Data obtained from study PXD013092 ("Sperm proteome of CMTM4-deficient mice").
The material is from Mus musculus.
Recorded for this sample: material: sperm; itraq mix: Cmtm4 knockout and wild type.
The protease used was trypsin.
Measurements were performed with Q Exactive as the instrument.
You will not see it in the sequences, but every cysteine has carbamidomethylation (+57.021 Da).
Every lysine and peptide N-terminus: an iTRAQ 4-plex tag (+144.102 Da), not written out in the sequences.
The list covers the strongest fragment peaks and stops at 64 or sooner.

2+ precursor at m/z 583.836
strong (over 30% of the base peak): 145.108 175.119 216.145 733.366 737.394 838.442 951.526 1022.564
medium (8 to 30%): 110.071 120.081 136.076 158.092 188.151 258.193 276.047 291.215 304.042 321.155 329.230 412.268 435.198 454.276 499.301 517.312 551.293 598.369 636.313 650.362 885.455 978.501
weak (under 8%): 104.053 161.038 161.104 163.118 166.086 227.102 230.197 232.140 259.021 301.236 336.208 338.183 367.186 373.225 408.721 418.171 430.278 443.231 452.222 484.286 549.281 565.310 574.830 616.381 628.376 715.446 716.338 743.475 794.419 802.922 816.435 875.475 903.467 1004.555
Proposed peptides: {"ALTSVVNYR": 0.99}
Mods: only the fixed ones
Chemical formula: C49[13C]3H87N14[15N]O15
Matched intensity: 50%
Backbone bonds with an ion: 8 of 8
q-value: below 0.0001
From protein: Cullin-2 (Cul2, Q9D4H8)
Location: 371-379
Precursor neutral mass: 1165.657 Da
Residues whose order the peaks leave open: none
Labelled peaks:
136.076 → Y immonium
145.108 → intact tag
158.092 → y1-NH3
175.119 → y1
188.151 → a1
216.145 → b1
301.236 → a2
321.155 → y2-NH3
329.230 → b2
338.183 → y2
412.268 → b3-H2O
430.278 → b3
435.198 → y3-NH3
452.222 → y3
499.301 → b4-H2O
517.312 → b4
551.293 → y4
574.830 → parent-H2O^2+
598.369 → b5-H2O
616.381 → b5
650.362 → y5
715.446 → b6
737.394 → y6
838.442 → y7
951.526 → y8